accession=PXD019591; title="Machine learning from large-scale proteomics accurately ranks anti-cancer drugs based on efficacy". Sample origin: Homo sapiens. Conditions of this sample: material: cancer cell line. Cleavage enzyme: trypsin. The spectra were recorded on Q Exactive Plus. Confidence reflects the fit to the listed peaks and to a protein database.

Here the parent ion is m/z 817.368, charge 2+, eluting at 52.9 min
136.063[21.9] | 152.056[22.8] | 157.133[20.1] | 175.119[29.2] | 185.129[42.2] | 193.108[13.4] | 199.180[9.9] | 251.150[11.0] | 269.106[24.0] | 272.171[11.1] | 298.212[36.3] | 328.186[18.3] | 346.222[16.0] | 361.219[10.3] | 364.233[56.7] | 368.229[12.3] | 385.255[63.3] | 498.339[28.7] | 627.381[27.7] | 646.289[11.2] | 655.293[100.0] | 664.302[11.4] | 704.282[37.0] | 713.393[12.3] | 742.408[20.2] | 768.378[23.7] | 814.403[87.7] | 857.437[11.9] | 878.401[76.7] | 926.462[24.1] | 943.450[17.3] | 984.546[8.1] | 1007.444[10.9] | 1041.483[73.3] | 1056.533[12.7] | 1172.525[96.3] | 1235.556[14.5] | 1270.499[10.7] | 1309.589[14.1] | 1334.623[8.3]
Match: LLHMDS[Phospho]DDEIPIR
ID confidence: firm
Next best: nothing close
Intensity explained: 60% | Protein match: Centrosome and spindle pole-associated protein 1 (CSPP1, Q1MSJ5) | Residues: 961-973 | Precursor neutral mass: 1632.721 Da
Fragment matches: 175.119 (y1 +R), 385.255 (y3 +PI), 498.339 (y4 +I), 627.381 (y5 +E), 742.408 (y6 +D), 857.437 (y7 +D), 1270.499 (y10 +MDS[Phospho]), 704.282 (y11^2+ +H), 364.233 (b3 +LLH), 368.229 (y3-17), 926.462 (y8-98), 1041.483 (y9-98), 1172.525 (y10-98), 1309.589 (y11-98), 655.293 (y11-98^2+), 346.222 (b3-18), 199.180 (a2), 768.378 (parent-98^2+), 251.150 (internal LH), 269.106 (internal HM)